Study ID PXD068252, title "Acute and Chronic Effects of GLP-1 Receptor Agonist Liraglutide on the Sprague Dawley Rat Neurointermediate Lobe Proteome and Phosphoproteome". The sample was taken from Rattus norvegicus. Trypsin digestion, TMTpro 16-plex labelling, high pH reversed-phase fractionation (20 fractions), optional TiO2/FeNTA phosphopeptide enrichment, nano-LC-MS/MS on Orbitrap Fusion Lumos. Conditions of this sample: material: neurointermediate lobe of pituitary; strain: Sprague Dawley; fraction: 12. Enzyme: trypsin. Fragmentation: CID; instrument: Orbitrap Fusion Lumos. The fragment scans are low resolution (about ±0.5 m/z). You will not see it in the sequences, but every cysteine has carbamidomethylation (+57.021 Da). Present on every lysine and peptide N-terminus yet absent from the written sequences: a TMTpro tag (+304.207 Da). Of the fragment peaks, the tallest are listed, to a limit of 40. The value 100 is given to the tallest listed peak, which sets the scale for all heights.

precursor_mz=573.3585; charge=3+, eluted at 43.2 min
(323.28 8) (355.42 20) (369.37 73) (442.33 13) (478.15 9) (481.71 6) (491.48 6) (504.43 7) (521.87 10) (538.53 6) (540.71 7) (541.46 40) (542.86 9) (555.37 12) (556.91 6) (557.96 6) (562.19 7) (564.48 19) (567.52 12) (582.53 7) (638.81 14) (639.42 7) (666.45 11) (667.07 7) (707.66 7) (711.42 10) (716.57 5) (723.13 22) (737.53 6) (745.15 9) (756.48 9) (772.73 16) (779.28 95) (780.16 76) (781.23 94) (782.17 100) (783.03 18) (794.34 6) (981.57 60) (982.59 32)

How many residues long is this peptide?
Residues: 12.

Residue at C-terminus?
The residue is arginine (R).

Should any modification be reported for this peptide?
No, nothing to report.

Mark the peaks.
555.37 y_5
756.48 y_8
981.57 y_11
491.48 y_11++
737.53 b_1
582.53 b_7++
666.45 b_9++
723.13 b_10++
772.73 b_11++
369.37 b_1++ or y_3-H2O
567.52 parent-H2O+++
982.59 y_11 13C

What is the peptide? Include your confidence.
KPGAGGSPALVR
Posterior probability: 99%